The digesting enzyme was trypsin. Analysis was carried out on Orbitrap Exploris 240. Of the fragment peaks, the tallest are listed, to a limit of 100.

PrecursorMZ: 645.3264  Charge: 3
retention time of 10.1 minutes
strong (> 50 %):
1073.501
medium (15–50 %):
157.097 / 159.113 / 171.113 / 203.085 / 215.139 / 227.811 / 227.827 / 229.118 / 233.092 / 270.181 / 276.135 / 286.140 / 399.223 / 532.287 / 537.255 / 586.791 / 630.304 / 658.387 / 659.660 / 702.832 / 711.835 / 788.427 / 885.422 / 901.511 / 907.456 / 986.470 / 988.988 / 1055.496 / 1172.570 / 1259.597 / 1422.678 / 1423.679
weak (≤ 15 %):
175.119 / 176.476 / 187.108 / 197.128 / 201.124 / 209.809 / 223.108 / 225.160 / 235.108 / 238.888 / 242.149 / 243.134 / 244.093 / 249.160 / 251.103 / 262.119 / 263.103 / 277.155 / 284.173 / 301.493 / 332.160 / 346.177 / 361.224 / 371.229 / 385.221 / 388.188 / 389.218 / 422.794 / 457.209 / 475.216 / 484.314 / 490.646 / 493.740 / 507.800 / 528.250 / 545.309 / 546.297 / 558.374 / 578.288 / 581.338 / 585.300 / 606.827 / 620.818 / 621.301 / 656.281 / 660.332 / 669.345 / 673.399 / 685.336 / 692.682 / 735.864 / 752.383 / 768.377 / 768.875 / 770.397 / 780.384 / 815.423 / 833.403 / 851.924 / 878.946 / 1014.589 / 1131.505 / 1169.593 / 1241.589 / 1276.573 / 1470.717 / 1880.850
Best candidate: LGVEIYSVSTDTHFTHK, probability 99%
Monoisotopic mass: 1932.9581 Da
Precursor error: -0.4 ppm
Explained intensity: 44%
Cleavages seen: 14 of 16
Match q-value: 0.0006
Measured neutral mass: 1932.957 Da
Stretches of unproven order: L1-G2, H16-K17
Identified fragments: 1073.501 = y9 | 711.835 = y12++ | 1259.597 = y11 | 171.113 = b2 | 286.140 = GVE internal | 630.304 = y11++ | 399.223 = b4 | 1172.570 = y10 | 1423.679 = y12 isotope | 1422.678 = y12 | 702.832 = y12-H2O++ | 986.470 = y8 | 537.255 = y9++ | 885.422 = y7 | 532.287 = y4 | 270.181 = b3 | 1055.496 = y9-H2O | 586.791 = y10++ | 770.397 = y6 | 669.345 = y5 | 385.221 = y3 | 768.875 = y13++ isotope | 528.250 = y9-H2O++ | 371.229 = a4 | 284.173 = y2 | 493.740 = y8++ | 621.301 = y11-H2O++ | 752.383 = y6-H2O | 768.377 = y13++ | 1241.589 = y11-H2O